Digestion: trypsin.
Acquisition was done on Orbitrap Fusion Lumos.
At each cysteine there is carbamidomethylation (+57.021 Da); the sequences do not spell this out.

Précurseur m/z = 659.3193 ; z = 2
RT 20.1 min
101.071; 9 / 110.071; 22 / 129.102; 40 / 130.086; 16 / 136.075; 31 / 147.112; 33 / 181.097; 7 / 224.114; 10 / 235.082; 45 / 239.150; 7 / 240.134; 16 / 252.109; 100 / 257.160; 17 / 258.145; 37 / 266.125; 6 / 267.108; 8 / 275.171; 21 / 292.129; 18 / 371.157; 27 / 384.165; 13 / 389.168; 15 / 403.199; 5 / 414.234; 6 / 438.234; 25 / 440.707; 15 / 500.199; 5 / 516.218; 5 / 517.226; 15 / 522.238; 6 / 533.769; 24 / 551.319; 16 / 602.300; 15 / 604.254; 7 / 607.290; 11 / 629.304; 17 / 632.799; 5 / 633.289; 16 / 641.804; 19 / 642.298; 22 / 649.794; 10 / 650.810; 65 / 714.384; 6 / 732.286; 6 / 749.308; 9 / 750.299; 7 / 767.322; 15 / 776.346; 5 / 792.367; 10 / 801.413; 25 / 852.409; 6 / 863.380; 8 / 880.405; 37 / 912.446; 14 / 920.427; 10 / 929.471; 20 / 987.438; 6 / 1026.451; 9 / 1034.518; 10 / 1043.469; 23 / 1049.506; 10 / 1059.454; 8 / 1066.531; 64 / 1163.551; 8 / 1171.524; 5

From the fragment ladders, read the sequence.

Since the precursor at m/z 659.3193 has charge 2+, its neutral mass is 1316.624 Da.

y series | from C-terminus | start H2O + H+ (19.018):
y1 147.112: +128.094 = K
y2 275.171: +128.059 = Q
y3 438.234: +163.063 = Y
y4 551.319: +113.085 = L/I
y5 714.384: +163.065 = Y
y6 801.413: +87.029 = S
y7 929.471: +128.058 = Q
y8 1066.531: +137.060 = H
Intact peptide (MH+) less the final y ion: 251.10 = maybe H + N; order not shown

Beginning at a proton (1.007), read the b ions from the N-terminus:
b2 252.109: +251.102 = maybe H + N; order not shown
b3 389.168: +137.059 = H
b4 517.226: +128.058 = Q
b5 604.254: +87.028 = S
b6 767.322: +163.068 = Y
b7 880.405: +113.083 = L/I
b8 1043.469: +163.064 = Y
b9 1171.524: +128.055 = Q
From: last b ion; to: whole peptide (MH+ - H2O); difference: 128.10 = K

Result: [gap 251.102]HQSYLYQK, incomplete where a mass is shown. Mass does not tell L from I, so L stands for either.

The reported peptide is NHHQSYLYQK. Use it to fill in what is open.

251.102: NH, 251.102 by calculation
The whole peptide comes to 1316.626 Da, against 1316.624 measured.

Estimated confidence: firm, 99%
Marked peaks: immonium Q = 101.07; immonium H = 110.07; y1-H2O = 129.10; y1-NH3 = 130.09; immonium Y = 136.08; y1 = 147.11; a2 = 224.11; b2-NH3 = 235.08; b2 = 252.11; y2-H2O = 257.16; y2-NH3 = 258.15; internal-HQ = 266.13; y2 = 275.17; internal-YQ = 292.13; b3-H2O = 371.16; b6++ = 384.17; b3 = 389.17; y3 = 438.23; b7++ = 440.71; b4-NH3 = 500.20; internal-HQSY = 516.22; b4 = 517.23; b8++ = 522.24; y8++ = 533.77; y4 = 551.32; y9++ = 602.30; b5 = 604.25; precursor-NH3++ = 650.81; y5 = 714.38; b6-H2O = 749.31; b6-NH3 = 750.30; b6 = 767.32; y6 = 801.41; a7 = 852.41; b7-NH3 = 863.38; b7 = 880.41; y7-NH3 = 912.45; y7 = 929.47; b8-NH3 = 1026.45; b8 = 1043.47; y8-NH3 = 1049.51; y8 = 1066.53; b9 = 1171.52